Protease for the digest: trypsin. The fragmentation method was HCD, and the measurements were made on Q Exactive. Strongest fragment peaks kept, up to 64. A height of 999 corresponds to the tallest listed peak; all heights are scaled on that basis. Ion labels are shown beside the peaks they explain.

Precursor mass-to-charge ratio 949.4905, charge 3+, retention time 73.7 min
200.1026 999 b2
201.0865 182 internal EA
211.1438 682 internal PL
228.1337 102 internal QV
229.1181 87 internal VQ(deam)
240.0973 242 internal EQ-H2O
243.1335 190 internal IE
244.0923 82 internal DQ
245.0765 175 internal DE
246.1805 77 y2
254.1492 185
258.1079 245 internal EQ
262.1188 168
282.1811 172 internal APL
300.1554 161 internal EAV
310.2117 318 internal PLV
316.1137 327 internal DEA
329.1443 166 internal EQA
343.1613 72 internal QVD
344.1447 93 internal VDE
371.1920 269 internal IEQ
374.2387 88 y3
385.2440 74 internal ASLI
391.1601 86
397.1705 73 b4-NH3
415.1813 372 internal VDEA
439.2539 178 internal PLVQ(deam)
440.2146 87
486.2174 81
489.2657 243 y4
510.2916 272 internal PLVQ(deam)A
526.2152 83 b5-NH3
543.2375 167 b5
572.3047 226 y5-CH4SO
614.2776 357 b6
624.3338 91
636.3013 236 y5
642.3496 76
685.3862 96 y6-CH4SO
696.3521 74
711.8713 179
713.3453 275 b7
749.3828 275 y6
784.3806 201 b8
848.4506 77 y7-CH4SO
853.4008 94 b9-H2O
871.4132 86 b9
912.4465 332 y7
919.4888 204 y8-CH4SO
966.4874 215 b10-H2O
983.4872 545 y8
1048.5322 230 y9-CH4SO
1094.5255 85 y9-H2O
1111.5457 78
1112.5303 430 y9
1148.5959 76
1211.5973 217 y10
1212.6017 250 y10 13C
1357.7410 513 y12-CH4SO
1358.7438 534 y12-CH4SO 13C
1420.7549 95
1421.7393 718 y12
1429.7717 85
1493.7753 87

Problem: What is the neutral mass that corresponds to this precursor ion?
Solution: 2845.450 Da, found by subtracting 1.00728 from the m/z and multiplying the difference by 3.

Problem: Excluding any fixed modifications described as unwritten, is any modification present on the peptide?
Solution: Yes - deamidation on Q18 and oxidation on M22.

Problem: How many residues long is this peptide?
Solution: Length: 26 residues.

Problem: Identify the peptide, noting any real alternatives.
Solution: AQVDEAVASLIEQAPLVQ(deam)AYLM(ox)DQVK, 99%

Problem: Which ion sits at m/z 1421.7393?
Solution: That's y12 at m/z 1421.7393, in other words the last 12 residues (PLVQAYLMDQVK), charge 1+.

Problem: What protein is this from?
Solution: Extracellular solute-binding protein family 1 (Cthe_0747, A3DDF3, Acetivibrio thermocellus), residues 194 to 219.

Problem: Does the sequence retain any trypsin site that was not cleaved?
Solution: Count: 0.

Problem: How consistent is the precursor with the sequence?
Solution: The calculated m/z equals 949.4879; accordingly, the error equals +2.7 ppm.